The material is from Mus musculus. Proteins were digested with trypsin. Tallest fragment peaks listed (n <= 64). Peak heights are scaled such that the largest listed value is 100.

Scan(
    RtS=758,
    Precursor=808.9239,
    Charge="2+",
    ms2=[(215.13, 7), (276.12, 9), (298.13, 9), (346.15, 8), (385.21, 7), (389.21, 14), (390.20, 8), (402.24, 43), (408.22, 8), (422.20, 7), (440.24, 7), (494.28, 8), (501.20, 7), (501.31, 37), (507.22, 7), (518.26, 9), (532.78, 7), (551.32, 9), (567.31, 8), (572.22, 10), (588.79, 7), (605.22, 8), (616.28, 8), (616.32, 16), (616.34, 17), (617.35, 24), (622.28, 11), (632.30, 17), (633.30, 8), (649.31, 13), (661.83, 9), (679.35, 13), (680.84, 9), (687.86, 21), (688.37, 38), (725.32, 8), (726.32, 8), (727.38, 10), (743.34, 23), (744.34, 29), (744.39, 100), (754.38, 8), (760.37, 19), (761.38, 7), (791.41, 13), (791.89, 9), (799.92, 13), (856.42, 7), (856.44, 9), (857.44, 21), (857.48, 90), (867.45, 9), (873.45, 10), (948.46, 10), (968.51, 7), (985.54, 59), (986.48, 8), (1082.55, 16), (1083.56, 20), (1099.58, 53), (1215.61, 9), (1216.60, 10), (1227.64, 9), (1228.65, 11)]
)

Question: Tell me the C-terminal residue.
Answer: R, arginine.

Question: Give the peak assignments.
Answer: y3 +NLR = 402.24; y4 +V = 501.31; y5 +D = 616.34; y6 +Q = 744.39; y7 +L = 857.48; y8 +Q = 985.54; y9 +N = 1099.58; y10 +Q = 1227.64; y11^2 +F = 687.86; b3 +ELF = 390.20; b4 +Q = 518.26; b5 +N = 632.30; b6 +Q = 760.37; b7 +L = 873.45; b10 +QDV = 1215.61; y6-NH3 = 727.38; y8-NH3 = 968.51; y9-NH3 = 1082.55; y11-NH3^2 = 679.35; b6-NH3 = 743.34; b7-NH3 = 856.42; p-H2O^2 = 799.92; y10 isotope = 1228.65

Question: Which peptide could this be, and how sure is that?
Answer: ELFQNQLQDVNLR
Confidence: secure, 99%

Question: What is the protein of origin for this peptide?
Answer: Dipeptidase 3 (Dpep3, Q9DA79), residues 103 to 115.

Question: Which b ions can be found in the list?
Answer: b3, b4, b5, b6, b7 and b10.

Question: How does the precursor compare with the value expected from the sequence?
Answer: The theoretical value, m/z 808.9232, yields a relative error of +0.9 ppm.

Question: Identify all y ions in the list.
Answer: y3, y4, y5, y6, y7, y8, y9, y10 and y11.